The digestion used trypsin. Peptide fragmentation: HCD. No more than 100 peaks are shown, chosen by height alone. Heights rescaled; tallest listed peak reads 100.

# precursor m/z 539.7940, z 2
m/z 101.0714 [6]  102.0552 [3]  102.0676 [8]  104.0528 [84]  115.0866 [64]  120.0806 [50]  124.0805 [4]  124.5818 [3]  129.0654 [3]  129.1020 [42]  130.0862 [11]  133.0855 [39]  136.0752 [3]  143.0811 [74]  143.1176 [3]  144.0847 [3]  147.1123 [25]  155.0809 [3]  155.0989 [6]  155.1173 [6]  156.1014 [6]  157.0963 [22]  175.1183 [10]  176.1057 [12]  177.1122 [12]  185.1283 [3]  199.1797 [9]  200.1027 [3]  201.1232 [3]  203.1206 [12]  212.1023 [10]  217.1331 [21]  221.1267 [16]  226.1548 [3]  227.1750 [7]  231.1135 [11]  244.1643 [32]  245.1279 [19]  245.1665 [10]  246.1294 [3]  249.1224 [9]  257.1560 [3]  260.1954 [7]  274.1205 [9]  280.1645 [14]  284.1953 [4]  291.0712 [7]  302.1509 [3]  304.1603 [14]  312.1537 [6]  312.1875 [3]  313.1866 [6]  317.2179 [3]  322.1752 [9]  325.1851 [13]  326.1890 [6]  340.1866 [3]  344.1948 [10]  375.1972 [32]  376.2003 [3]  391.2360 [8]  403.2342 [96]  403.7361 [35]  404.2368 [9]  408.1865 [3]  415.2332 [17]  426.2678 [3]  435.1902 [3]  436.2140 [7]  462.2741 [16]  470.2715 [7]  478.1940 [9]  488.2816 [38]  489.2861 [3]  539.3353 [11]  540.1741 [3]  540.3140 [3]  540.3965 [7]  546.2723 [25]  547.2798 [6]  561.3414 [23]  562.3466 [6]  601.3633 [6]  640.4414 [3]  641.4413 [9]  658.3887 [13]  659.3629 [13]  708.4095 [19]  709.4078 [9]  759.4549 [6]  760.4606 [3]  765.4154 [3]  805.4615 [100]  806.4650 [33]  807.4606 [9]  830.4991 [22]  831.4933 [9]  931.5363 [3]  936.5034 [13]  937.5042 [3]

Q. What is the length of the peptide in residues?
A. Residue count: 9.

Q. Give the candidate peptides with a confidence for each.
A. (+43.01)-VMPFVAMIK
How sure: firm

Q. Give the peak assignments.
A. y7 at 805.4615 | y7(2+) at 403.2342 | imm M at 104.0528 | b1 at 143.0811 | a1 at 115.0866 | imm F at 120.0806 | y1-H2O at 129.1020 | y7(2+) iso1 at 403.7361 | y7 iso1 at 806.4650 | y1 at 147.1123 | internal-PFVAM at 546.2723 | y5 at 561.3414 | internal-PF-CO at 217.1331 | y6 at 708.4095 | internal-PF at 245.1279 | internal-PFVA at 415.2332 | y4 at 462.2741 | y8 at 936.5034 | y1-NH3 at 130.0862 | internal-PFV at 344.1948 | y7(2+) iso2 at 404.2368 | y6 iso1 at 709.4078 | b2 at 274.1205 | y3 at 391.2360 | y2 at 260.1954 | internal-PFVAM iso1 at 547.2798 | y5 iso1 at 562.3466 | internal-VAM at 302.1509 | y8 iso1 at 937.5042 | internal-PF iso1 at 246.1294 | b1 iso1 at 144.0847